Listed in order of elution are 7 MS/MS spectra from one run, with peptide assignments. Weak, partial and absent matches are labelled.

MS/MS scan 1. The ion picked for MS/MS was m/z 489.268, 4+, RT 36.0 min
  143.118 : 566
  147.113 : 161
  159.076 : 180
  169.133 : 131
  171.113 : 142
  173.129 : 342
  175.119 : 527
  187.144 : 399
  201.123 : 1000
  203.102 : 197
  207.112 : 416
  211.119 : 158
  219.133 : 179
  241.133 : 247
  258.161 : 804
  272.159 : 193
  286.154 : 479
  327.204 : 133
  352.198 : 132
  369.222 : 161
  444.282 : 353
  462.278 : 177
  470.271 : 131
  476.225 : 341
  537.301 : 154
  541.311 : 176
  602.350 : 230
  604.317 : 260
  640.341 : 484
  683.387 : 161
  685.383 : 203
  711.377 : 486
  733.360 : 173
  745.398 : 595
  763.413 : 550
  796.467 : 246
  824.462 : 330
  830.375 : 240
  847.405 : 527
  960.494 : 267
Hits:
* AVARPVSEALLNEKWDR - very likely
Modified residues: none | Observed mass: 1953.043 Da | Residues the ladder does not order: A1-V2, A3-L10, W15-D16
Ion assignments:
mz,ion
143.118,a2
171.113,b2
175.119,y1
476.225,y3
602.350,b12-H2O 2+
604.317,y4
733.360,y5
830.375,y6-NH3
847.405,y6
960.494,y7

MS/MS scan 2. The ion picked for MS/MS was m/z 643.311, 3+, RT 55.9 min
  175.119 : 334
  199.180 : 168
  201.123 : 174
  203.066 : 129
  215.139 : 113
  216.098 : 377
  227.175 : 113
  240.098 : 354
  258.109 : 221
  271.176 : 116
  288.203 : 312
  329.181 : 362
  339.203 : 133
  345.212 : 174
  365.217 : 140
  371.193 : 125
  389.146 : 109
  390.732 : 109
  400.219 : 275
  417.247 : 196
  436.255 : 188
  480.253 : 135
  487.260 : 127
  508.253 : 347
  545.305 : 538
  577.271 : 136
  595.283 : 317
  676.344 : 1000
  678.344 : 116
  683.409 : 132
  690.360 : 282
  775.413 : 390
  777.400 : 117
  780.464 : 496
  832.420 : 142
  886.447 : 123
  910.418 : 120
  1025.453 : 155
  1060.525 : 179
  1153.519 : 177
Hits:
* (+42.01)-SQIHSLSDDQVMQELR - near certain
Modified residues: acetylation on the N-terminus | Observed mass: 1926.911 Da | Residues the ladder does not order: S1-Q2, L6-D8
Ion assignments:
mz,ion
175.119,y1
201.123,internal-SL
203.066,internal-SD
240.098,b2-H2O
258.109,b2
271.176,y2-NH3
288.203,y2
371.193,b3
389.146,internal-MQE
400.219,y3-NH3
417.247,y3
480.253,a4
508.253,b4
545.305,y4
595.283,b5
676.344,y5
690.360,b6-H2O
775.413,y6
886.447,y7-NH3
910.418,b8
1025.453,b9
1153.519,b10

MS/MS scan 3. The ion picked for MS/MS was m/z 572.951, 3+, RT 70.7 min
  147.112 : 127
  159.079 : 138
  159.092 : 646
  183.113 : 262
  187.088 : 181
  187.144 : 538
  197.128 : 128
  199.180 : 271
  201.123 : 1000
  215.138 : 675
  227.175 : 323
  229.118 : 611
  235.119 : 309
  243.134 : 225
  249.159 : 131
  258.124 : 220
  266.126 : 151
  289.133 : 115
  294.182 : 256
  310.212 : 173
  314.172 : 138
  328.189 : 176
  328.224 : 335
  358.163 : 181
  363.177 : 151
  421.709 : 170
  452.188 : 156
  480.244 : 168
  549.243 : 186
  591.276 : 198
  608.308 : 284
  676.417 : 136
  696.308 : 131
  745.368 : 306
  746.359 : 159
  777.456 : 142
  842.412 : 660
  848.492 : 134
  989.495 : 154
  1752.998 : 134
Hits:
* LDLEAWFPHQGEFK - near certain
Modified residues: none | Observed mass: 1715.831 Da | Residues the ladder does not order: L1-D2, L3-W6, G11-E12
Ion assignments:
mz,ion
147.112,y1
159.092,W immonium
201.123,a2
215.138,internal-LE-CO
229.118,b2
235.119,internal-PH
243.134,internal-LE
258.124,internal-AW
266.126,internal-HQ
294.182,y2
314.172,internal-LEA
358.163,internal-DLE
363.177,internal-PHQ
421.709,y7 2+
452.188,internal-HQGE
480.244,y4
549.243,internal-PHQGE
591.276,y5-NH3
608.308,y5
696.308,internal-PHQGEF
745.368,y6
842.412,y7
989.495,y8

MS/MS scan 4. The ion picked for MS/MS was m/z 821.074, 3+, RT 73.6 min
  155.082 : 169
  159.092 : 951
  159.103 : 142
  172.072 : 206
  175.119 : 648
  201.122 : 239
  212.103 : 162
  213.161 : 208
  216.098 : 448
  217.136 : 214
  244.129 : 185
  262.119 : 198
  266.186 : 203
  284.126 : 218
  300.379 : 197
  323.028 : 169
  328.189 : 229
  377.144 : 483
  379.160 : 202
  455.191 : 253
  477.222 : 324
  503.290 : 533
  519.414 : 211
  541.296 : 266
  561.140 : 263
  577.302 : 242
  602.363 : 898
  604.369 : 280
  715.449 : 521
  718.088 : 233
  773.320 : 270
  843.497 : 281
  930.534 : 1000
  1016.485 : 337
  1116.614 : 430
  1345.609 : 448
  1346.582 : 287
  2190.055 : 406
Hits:
* KGPGYAQQDAEEAWSQIVSQLR - very likely
Modified residues: none | Observed mass: 2460.200 Da | Residues the ladder does not order: K1-A10, E11-A13, S19-L21
Ion assignments:
mz,ion
155.082,internal-GP
159.092,W immonium
175.119,y1
212.103,internal-GPG
213.161,internal-IV
216.098,internal-SQ
503.290,y4
602.363,y5
715.449,y6
843.497,y7
930.534,y8
1016.485,b10
1116.614,y9
1345.609,b13

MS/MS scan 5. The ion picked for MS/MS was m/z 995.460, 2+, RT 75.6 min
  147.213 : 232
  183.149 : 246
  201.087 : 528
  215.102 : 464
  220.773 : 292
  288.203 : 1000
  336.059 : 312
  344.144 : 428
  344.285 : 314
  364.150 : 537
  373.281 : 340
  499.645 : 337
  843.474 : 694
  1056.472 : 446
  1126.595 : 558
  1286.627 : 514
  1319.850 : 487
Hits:
* AEYYIC(+57.02)GPEPFM(+15.99)IDIR - toss-up
Observed mass: 1988.905 Da
Ion assignments:
mz,ion
201.087,b2
288.203,y2
364.150,b3
843.474,y7-CH4SO
1126.595,y10-CH4SO
1286.627,y11-CH4SO

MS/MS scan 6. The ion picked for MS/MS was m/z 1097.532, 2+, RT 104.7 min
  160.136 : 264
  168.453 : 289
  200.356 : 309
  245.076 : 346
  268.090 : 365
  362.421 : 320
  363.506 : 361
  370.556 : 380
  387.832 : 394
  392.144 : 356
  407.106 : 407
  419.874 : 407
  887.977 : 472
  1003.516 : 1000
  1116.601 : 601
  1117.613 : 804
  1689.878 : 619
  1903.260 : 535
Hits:
* EDFLTDDELLTEMLGSPIR - toss-up
Observed mass: 2193.049 Da
Ion assignments:
mz,ion
245.076,b2
392.144,b3
1003.516,y9
1116.601,y10
1117.613,y10 iso1

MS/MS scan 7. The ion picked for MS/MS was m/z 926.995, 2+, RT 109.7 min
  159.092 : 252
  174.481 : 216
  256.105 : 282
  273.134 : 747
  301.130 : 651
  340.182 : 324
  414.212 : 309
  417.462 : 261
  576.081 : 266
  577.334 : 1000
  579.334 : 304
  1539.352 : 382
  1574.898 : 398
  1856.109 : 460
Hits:
* NWLTTVVDYLAPLGYK - toss-up
Observed mass: 1851.975 Da
Ion assignments:
mz,ion
159.092,W immonium
273.134,a2
301.130,b2
414.212,b3
577.334,y5

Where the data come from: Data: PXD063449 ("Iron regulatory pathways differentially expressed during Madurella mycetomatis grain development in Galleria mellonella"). The origin of the sample is Madurella mycetomatis. Sample conditions: strain: MM55; material: mycelia; treatment: iron limitation; time: 7 days; medium: iron-deplete yeast nitrogen base with glucose and glutamine, pH 6.5; extract: SDS lysate, FASP tryptic digest. Cleaved with trypsin. Instrument and fragmentation method: Q Exactive, HCD.